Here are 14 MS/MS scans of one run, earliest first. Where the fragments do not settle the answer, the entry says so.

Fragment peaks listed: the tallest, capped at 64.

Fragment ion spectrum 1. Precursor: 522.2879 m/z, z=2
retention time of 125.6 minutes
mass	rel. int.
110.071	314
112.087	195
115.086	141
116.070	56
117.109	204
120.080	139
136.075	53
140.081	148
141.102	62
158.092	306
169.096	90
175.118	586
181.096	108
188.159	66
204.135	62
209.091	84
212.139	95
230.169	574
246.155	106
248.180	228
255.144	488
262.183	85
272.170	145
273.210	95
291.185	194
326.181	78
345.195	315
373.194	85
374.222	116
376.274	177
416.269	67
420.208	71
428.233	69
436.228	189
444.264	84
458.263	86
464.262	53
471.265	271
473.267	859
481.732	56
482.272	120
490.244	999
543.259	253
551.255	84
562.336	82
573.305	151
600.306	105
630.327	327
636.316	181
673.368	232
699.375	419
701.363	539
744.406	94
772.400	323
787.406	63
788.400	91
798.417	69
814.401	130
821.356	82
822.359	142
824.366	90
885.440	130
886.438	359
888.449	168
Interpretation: [+229.1629]-DVEGAAPR - 99%
Calculated monoisotopic mass: 1042.5610 Da; Protein's organism: Chlamydomonas reinhardtii; Neutral mass: 1042.561 Da
Annotation: 175.118 y1 +R; 272.170 y2 +P; 471.265 y5 +GAA; 600.306 y6 +E; 699.375 y7 +V; 345.195 b1 +[+229.1629]-D; 444.264 b2 +V; 573.305 b3 +E; 630.327 b4 +G; 701.363 b5 +A; 772.400 b6 +A; 158.092 y1-NH3; 255.144 y2-NH3; 326.181 y3-NH3; 416.269 a2; 673.368 a5; 744.406 a6; 112.087 imm. R-NH3; 230.169 cleaved tag

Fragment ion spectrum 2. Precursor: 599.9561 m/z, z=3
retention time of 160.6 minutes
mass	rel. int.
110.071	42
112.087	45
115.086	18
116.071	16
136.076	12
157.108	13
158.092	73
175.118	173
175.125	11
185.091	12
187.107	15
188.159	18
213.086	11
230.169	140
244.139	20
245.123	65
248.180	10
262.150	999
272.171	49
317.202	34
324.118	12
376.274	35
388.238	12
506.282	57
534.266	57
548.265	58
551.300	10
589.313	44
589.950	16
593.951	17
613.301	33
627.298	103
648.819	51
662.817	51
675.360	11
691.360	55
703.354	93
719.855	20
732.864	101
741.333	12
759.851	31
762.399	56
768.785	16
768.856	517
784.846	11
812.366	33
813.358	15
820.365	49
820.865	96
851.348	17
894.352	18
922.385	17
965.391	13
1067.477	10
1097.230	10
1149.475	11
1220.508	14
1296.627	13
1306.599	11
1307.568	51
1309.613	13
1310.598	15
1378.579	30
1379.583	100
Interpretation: [+229.1629]-SASGGNLAGEASAPDSR, carrying a sodium ion in place of a proton (+21.982 Da) at an undetermined site - 40%
Neutral mass: 1796.846 Da
Annotation: 175.118 y1 +R; 262.150 y2 +S; 741.333 y16^2+; 317.202 b1 +[+229.1629]-S; 388.238 b2 +A; 589.313 b5 +SGG; 703.354 b6 +N; 157.108 y1-H2O; 158.092 y1-NH3; 244.139 y2-H2O; 245.123 y2-NH3; 894.352 y9-NH3; 965.391 y10-NH3; 675.360 a6; 593.951 precursor-H2O^3+; 185.091 internal-PD-CO; 213.086 internal-PD; 112.087 imm. R-NH3; 230.169 cleaved tag

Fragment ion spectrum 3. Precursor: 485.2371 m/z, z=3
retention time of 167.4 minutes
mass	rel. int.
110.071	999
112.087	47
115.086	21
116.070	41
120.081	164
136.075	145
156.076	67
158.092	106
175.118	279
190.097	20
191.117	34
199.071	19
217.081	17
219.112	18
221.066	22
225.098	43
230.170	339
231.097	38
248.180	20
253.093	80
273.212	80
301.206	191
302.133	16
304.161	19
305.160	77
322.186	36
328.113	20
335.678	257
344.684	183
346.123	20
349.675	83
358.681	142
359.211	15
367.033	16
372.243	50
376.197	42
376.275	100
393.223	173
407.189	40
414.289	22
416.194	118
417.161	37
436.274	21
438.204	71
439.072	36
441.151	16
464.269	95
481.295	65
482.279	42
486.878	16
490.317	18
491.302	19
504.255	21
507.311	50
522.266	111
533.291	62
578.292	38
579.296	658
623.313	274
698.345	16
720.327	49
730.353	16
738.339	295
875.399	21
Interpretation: [+229.1629]-AYN[+0.9840]HDTEAFR - 99%
Calculated monoisotopic mass: 1452.6836 Da; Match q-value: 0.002; Neutral mass: 1452.689 Da
Annotation: 175.118 y1 +R; 322.186 y2 +F; 393.223 y3 +A; 522.266 y4 +E; 623.313 y5 +T; 738.339 y6 +D; 875.399 y7 +H; 438.204 y7^2+; 301.206 b1 +[+229.1629]-A; 464.269 b2 +Y; 579.296 b3 +N[+0.9840]; 358.681 b4^2+ +H; 416.194 b5^2+ +D; 158.092 y1-NH3; 305.160 y2-NH3; 376.197 y3-NH3; 504.255 y4-H2O; 720.327 y6-H2O; 698.345 b4-H2O; 349.675 b4-H2O^2+; 407.189 b5-H2O^2+; 273.212 a1; 436.274 a2; 191.117 internal-AF-CO; 199.071 internal-DT-H2O; 217.081 internal-DT; 219.112 internal-AF; 225.098 internal-N[+0.9840]H-CO; 231.097 internal-TE; 253.093 internal-N[+0.9840]H; 302.133 internal-TEA; 328.113 internal-DTE-H2O; 346.123 internal-DTE; 417.161 internal-DTEA; 110.071 imm. H; 112.087 imm. R-NH3; 120.081 imm. F; 136.075 imm. Y; 230.170 cleaved tag

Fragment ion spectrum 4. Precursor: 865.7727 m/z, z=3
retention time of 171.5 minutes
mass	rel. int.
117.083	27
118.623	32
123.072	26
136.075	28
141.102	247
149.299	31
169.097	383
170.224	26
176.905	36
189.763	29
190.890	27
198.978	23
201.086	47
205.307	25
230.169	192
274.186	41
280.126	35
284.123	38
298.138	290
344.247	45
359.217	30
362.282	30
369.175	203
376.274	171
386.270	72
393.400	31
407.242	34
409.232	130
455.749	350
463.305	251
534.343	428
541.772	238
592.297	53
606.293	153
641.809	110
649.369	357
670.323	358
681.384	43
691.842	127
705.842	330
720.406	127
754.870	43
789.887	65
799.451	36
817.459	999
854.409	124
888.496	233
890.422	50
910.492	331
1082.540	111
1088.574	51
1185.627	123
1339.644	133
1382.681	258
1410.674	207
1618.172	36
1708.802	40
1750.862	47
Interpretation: [+229.1629]-RPSQPN[+0.9840]GDEAGAPAEAPADASK[+229.1629] - 95%
Calculated monoisotopic mass: 2594.2978 Da; Protein's organism: Chlamydomonas reinhardtii; Neutral mass: 2594.296 Da
Annotation: 376.274 y1 +K[+229.1629]; 463.305 y2 +S; 534.343 y3 +A; 649.369 y4 +D; 720.406 y5 +A; 817.459 y6 +P; 409.232 y6^2+; 888.496 y7 +A; 1088.574 y9 +AE; 1185.627 y10 +P; 386.270 b1 +[+229.1629]-R; 910.492 b6; 455.749 b6^2+; 1082.540 b8 +GD; 541.772 b8^2+; 606.293 b9^2+ +E; 641.809 b10^2+ +A; 1339.644 b11 +G; 670.323 b11^2+; 1410.674 b12 +A; 705.842 b12^2+; 789.887 b14^2+ +PA; 854.409 b15^2+ +E; 799.451 y6-H2O; 681.384 b4-NH3; 1382.681 a12; 141.102 internal-AP-CO; 169.097 internal-AP; 201.086 internal-EA; 280.126 internal-PAE-H2O; 284.123 internal-PAD; 298.138 internal-PAE; 369.175 internal-APAE; 230.169 cleaved tag

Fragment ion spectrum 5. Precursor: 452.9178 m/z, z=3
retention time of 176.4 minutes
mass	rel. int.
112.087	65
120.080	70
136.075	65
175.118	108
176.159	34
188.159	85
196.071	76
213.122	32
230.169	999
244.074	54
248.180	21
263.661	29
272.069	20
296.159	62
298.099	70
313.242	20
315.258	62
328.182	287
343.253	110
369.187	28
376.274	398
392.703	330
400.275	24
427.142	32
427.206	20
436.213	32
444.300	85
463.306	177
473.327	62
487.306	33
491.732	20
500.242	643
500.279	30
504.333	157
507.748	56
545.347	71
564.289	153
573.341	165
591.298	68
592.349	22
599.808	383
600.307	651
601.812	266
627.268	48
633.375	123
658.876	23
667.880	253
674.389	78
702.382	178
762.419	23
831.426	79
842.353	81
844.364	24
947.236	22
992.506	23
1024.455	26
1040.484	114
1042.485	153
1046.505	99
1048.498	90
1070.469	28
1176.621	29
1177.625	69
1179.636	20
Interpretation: [+229.1629]-LTEEEQK[+229.1629] plus a sodium ion in place of a proton (+21.982 Da), site not determined - 90%
Protein's organism: Chlamydomonas reinhardtii; Neutral mass: 1355.732 Da
Annotation: 376.274 y1 +K[+229.1629]; 504.333 y2 +Q; 328.182 y3^2+ +E[+21.9819]; 392.703 y4^2+ +E; 507.748 y6^2+ +TE; 343.253 b1 +[+229.1629]-L; 444.300 b2 +T; 573.341 b3 +E; 702.382 b4 +E; 487.306 y2-NH3; 315.258 a1; 545.347 a3; 674.389 a4; 230.169 cleaved tag

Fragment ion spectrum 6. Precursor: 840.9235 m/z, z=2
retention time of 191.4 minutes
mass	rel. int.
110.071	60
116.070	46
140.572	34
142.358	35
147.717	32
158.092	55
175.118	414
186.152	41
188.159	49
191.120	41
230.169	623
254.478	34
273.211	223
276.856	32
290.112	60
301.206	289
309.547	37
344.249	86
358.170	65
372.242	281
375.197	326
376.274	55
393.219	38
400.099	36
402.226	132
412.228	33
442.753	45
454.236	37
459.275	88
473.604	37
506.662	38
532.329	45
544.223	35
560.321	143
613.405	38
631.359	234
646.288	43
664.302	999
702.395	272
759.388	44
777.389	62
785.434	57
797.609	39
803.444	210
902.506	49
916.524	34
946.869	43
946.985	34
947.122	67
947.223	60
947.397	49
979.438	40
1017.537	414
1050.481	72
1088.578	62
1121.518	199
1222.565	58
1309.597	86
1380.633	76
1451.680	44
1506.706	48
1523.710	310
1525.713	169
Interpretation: [+229.1629]-AASTAATVDAW[+31.9898]AER - 90%
Calculated monoisotopic mass: 1679.8318 Da; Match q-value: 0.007; Protein's organism: Chlamydomonas reinhardtii; Neutral mass: 1679.832 Da
Annotation: 175.118 y1 +R; 375.197 y3 +AE; 664.302 y5 +AW[+31.9898]; 979.438 y8 +TVD; 1050.481 y9 +A; 1121.518 y10 +A; 1222.565 y11 +T; 1309.597 y12 +S; 1380.633 y13 +A; 301.206 b1 +[+229.1629]-A; 372.242 b2 +A; 459.275 b3 +S; 560.321 b4 +T; 631.359 b5 +A; 702.395 b6 +A; 803.444 b7 +T; 902.506 b8 +V; 1017.537 b9 +D; 1088.578 b10 +A; 158.092 y1-NH3; 358.170 y3-NH3; 646.288 y5-H2O; 785.434 b7-H2O; 273.211 a1; 344.249 a2; 532.329 a4; 290.112 internal-AW[+31.9898]; 230.169 cleaved tag

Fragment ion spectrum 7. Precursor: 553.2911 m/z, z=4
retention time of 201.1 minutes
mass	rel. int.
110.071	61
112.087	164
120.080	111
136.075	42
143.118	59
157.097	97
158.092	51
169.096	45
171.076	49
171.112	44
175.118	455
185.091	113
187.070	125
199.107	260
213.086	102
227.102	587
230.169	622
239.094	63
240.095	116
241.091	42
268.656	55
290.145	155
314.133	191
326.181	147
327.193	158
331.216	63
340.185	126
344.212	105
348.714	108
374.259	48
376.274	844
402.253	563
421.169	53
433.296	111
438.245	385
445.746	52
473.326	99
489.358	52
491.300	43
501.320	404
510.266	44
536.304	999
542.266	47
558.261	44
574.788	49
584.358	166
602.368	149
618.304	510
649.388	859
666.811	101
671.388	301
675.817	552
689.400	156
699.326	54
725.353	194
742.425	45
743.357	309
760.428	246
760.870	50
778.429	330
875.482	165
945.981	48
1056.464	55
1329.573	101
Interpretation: [+229.1629]-TAVTSAVDSEENK[+229.1629]EDR selected as M+1 - 99%
Calculated monoisotopic mass: 2208.1276 Da; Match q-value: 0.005; Protein's organism: Chlamydomonas reinhardtii; Neutral mass: 2209.135 Da (M+1 peak)
Annotation: 175.118 y1 +R; 290.145 y2 +D; 445.746 y5^2+ +NK[+229.1629]E; 510.266 y6^2+ +E; 574.788 y7^2+ +E; 618.304 y8^2+ +S; 675.817 y9^2+ +D; 725.353 y10^2+ +V; 760.870 y11^2+ +A; 331.216 b1 +[+229.1629]-T; 402.253 b2 +A; 501.320 b3 +V; 602.368 b4 +T; 689.400 b5 +S; 158.092 y1-NH3; 666.811 y9-H2O^2+; 584.358 b4-H2O; 671.388 b5-H2O; 742.425 b6-H2O; 374.259 a2; 473.326 a3; 112.087 imm. R-NH3; 230.169 cleaved tag

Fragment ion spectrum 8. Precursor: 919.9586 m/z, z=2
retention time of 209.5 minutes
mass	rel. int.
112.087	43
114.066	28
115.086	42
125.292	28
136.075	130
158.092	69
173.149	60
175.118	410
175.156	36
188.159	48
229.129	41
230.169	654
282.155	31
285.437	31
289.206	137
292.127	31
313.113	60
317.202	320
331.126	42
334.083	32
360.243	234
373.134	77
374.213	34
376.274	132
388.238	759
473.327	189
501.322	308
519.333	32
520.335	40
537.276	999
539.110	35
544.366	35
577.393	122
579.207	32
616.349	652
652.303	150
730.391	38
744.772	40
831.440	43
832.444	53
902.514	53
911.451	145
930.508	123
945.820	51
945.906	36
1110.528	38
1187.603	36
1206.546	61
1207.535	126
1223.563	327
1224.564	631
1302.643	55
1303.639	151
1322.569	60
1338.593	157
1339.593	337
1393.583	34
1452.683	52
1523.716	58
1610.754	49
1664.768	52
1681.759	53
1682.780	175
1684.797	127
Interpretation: [+229.1629]-SAIN[+0.9840]NTVQEDYGAAR - 99%
Calculated monoisotopic mass: 1837.9009 Da; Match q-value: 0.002; Protein's organism: Chlamydomonas reinhardtii; Neutral mass: 1837.903 Da
Annotation: 175.118 y1 +R; 374.213 y4 +GAA; 537.276 y5 +Y; 652.303 y6 +D; 1223.563 y11; 1338.593 y12 +N[+0.9840]; 317.202 b1 +[+229.1629]-S; 388.238 b2 +A; 501.322 b3 +I; 616.349 b4 +N[+0.9840]; 730.391 b5 +N; 831.440 b6 +T; 930.508 b7 +V; 1187.603 b9 +QE; 1302.643 b10 +D; 158.092 y1-NH3; 229.129 y2-NH3; 1206.546 y11-NH3; 289.206 a1; 360.243 a2; 473.327 a3; 902.514 a7; 292.127 internal-YGA; 313.113 internal-N[+0.9840]NT-H2O; 331.126 internal-N[+0.9840]NT; 373.134 internal-QED; 112.087 imm. R-NH3; 136.075 imm. Y; 230.169 cleaved tag

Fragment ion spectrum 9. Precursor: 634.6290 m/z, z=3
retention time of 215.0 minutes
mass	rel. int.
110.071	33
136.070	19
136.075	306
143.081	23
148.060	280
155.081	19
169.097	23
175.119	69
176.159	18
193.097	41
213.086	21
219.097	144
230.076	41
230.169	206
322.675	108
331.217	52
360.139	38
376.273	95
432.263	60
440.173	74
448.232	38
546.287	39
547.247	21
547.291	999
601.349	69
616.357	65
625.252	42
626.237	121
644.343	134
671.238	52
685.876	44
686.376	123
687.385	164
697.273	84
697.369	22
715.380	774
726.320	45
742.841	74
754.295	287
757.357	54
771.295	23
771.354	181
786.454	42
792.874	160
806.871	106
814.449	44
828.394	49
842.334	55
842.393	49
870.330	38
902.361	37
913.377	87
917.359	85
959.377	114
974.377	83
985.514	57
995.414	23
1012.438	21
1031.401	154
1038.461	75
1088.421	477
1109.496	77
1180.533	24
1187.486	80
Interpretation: [+229.1629]-TTDPAVGGGYGAGEGAAAE and a sodium ion in place of a proton (+21.982 Da), position not fixed by the fragments - 90%
Neutral mass: 1900.865 Da
Annotation: 148.060 y1 +E; 219.097 y2 +A; 626.237 y7; 697.273 y8 +A; 754.295 y9 +G; 917.359 y10 +Y; 974.377 y11 +G; 1031.401 y12 +G; 1088.421 y13 +G; 1187.486 y14 +V; 331.217 b1 +[+229.1629]-T; 432.263 b2 +T; 547.291 b3 +D; 644.343 b4 +P; 715.380 b5 +A; 814.449 b6 +V; 985.514 b9 +GGG; 697.369 b5-H2O; 687.385 a5; 786.454 a6; 143.081 internal-AA; 169.097 internal-PA; 213.086 internal-DP; 136.075 imm. Y; 230.169 cleaved tag

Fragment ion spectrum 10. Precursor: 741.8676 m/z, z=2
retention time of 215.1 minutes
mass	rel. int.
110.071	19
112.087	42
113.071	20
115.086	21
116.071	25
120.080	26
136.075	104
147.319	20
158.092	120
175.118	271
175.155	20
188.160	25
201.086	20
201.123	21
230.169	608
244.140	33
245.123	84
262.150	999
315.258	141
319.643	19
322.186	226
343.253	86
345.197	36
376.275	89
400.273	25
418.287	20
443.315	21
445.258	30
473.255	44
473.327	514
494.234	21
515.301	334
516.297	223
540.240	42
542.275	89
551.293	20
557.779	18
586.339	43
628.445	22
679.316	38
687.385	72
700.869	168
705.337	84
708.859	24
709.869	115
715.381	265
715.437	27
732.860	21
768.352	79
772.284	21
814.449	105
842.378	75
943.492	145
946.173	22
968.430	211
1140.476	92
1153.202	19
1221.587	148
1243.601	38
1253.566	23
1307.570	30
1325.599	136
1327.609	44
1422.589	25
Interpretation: [+229.1629]-IGDAEVQ[+0.9840]YDSR - 99%
Calculated monoisotopic mass: 1481.7201 Da; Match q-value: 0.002; Neutral mass: 1481.721 Da
Annotation: 175.118 y1 +R; 262.150 y2 +S; 540.240 y4 +YD; 768.352 y6 +VQ[+0.9840]; 968.430 y8 +AE; 1140.476 y10 +GD; 343.253 b1 +[+229.1629]-I; 400.273 b2 +G; 515.301 b3 +D; 586.339 b4 +A; 715.381 b5 +E; 814.449 b6 +V; 943.492 b7 +Q[+0.9840]; 1221.587 b9 +YD; 158.092 y1-NH3; 244.140 y2-H2O; 245.123 y2-NH3; 315.258 a1; 687.385 a5; 732.860 precursor-H2O^2+; 201.086 internal-AE; 112.087 imm. R-NH3; 136.075 imm. Y; 230.169 cleaved tag

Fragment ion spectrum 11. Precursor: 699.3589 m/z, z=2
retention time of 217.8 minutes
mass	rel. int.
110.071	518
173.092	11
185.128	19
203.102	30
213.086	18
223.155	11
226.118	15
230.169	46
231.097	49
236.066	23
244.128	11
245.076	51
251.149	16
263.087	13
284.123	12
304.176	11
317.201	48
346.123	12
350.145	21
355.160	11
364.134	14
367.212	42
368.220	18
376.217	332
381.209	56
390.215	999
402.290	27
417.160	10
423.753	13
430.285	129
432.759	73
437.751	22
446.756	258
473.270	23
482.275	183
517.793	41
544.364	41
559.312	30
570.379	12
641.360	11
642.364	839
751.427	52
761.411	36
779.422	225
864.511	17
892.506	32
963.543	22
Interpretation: [+229.1629]-SLPDHLAATED - 99%
Calculated monoisotopic mass: 1396.7037 Da; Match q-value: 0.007; Protein's organism: Chlamydomonas reinhardtii; Neutral mass: 1396.703 Da
Annotation: 263.087 y2 +ED; 364.134 y3 +T; 317.201 b1 +[+229.1629]-S; 430.285 b2 +L; 642.364 b4 +PD; 779.422 b5 +H; 390.215 b5^2+; 892.506 b6 +L; 446.756 b6^2+; 963.543 b7 +A; 482.275 b7^2+; 517.793 b8^2+ +A; 245.076 y2-H2O; 346.123 y3-H2O; 417.160 y4-H2O; 761.411 b5-H2O; 381.209 b5-H2O^2+; 437.751 b6-H2O^2+; 473.270 b7-H2O^2+; 559.312 b9-H2O^2+; 402.290 a2; 751.427 a5; 864.511 a6; 173.092 internal-AT; 185.128 internal-LA; 203.102 internal-TE-CO; 213.086 internal-PD; 223.155 internal-HL-CO; 226.118 internal-AAT-H2O; 231.097 internal-TE; 244.128 internal-AAT; 251.149 internal-HL; 350.145 internal-PDH; 110.071 imm. H; 230.169 cleaved tag

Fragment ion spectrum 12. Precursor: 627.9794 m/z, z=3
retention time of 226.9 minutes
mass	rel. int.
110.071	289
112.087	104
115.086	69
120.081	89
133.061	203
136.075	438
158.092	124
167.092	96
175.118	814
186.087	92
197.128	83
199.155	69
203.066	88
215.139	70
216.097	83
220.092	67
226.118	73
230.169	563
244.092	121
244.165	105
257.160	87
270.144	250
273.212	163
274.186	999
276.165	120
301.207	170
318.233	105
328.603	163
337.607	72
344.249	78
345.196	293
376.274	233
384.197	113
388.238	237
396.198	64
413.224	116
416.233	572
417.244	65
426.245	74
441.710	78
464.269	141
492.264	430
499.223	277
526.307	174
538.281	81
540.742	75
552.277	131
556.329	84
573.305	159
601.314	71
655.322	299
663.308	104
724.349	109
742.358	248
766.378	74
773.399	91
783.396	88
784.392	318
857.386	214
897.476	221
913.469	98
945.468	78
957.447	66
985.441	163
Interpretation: [+229.1629]-DFYSN[+0.9840]QIEELHTR - 85%
Calculated monoisotopic mass: 1880.9107 Da; Protein's organism: Chlamydomonas reinhardtii; Neutral mass: 1880.916 Da
Annotation: 175.118 y1 +R; 276.165 y2 +T; 413.224 y3 +H; 526.307 y4 +L; 784.392 y6 +EE; 897.476 y7 +I; 345.196 b1 +[+229.1629]-D; 492.264 b2 +F; 655.322 b3 +Y; 742.358 b4 +S; 857.386 b5 +N[+0.9840]; 985.441 b6 +Q; 158.092 y1-NH3; 396.198 y3-NH3; 766.378 y6-H2O; 724.349 b4-H2O; 464.269 a2; 957.447 a6; 203.066 internal-SN[+0.9840]; 216.097 internal-N[+0.9840]Q-CO; 244.092 internal-N[+0.9840]Q; 110.071 imm. H; 112.087 imm. R-NH3; 120.081 imm. F; 136.075 imm. Y; 230.169 cleaved tag

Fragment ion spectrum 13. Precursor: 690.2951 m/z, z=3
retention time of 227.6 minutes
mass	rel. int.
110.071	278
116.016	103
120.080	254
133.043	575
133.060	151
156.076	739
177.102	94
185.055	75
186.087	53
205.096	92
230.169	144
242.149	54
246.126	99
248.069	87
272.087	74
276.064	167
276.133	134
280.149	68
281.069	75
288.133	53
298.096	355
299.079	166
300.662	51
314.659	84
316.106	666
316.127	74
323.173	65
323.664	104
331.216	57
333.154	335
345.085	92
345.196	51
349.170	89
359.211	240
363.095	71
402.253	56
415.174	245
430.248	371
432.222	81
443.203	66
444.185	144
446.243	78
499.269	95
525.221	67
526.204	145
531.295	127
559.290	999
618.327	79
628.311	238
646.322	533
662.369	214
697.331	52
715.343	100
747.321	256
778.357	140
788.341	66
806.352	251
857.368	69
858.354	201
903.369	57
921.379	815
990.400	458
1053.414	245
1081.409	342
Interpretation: [+229.1629]-EAESC[+57.0215]DC[+57.0215]LQGFQVC[+57.0215]H - 99%
Calculated monoisotopic mass: 2067.8651 Da; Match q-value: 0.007; Protein's organism: Chlamydomonas reinhardtii; Neutral mass: 2067.863 Da
Annotation: 156.076 y1 +H; 316.106 y2 +C[+57.0215]; 415.174 y3 +V; 747.321 y6 +GFQ; 359.211 b1 +[+229.1629]-E; 430.248 b2 +A; 559.290 b3 +E; 646.322 b4 +S; 806.352 b5 +C[+57.0215]; 921.379 b6 +D; 1081.409 b7 +C[+57.0215]; 298.096 y2-H2O; 525.221 y4-H2O; 526.204 y4-NH3; 858.354 y7-NH3; 628.311 b4-H2O; 788.341 b5-H2O; 903.369 b6-H2O; 331.216 a1; 402.253 a2; 531.295 a3; 618.327 a4; 778.357 a5; 1053.414 a7; 177.102 internal-GF-CO; 186.087 internal-QG; 205.096 internal-GF; 242.149 internal-LQ; 248.069 internal-SC[+57.0215]; 276.064 internal-C[+57.0215]D; 276.133 internal-FQ; 333.154 internal-QGF; 345.085 internal-SC[+57.0215]D-H2O; 363.095 internal-SC[+57.0215]D; 432.222 internal-GFQV; 110.071 imm. H; 120.080 imm. F; 133.043 imm. C(cam); 230.169 cleaved tag

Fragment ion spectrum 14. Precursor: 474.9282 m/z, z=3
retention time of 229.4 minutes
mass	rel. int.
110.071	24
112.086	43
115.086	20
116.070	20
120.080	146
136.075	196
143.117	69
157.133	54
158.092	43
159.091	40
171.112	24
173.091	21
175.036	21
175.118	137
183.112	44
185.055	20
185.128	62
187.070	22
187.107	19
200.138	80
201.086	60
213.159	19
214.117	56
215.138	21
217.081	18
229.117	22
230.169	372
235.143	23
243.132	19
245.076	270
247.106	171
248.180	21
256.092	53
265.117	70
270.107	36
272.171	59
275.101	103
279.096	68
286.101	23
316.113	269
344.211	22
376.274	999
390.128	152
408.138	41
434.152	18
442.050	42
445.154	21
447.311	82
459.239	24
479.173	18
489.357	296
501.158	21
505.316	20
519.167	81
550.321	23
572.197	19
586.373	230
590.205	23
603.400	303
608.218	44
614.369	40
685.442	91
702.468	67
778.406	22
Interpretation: EYDEAIVNLK[+229.1629] - 99%
Calculated monoisotopic mass: 1421.7605 Da; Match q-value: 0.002; Neutral mass: 1421.763 Da
Annotation: 376.274 y1 +K[+229.1629]; 489.357 y2 +L; 603.400 y3 +N; 702.468 y4 +V; 408.138 b3 +EYD; 608.218 b5 +EA; 586.373 y3-NH3; 685.442 y4-NH3; 275.101 b2-H2O; 390.128 b3-H2O; 519.167 b4-H2O; 590.205 b5-H2O; 265.117 a2; 157.133 internal-AI-CO; 173.091 internal-EA-CO; 185.128 internal-AI; 201.086 internal-EA; 213.159 internal-IV; 214.117 internal-VN; 217.081 internal-DE-CO; 245.076 internal-DE; 279.096 internal-YD; 316.113 internal-DEA; 479.173 internal-YDEA; 136.075 imm. Y; 230.169 cleaved tag

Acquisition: The biological source of the sample is Chlamydomonas reinhardtii. The sample: method: TMT 6-plex, Q Exactive Plus. The digest was prepared with trypsin. The experiment used HCD for fragmentation.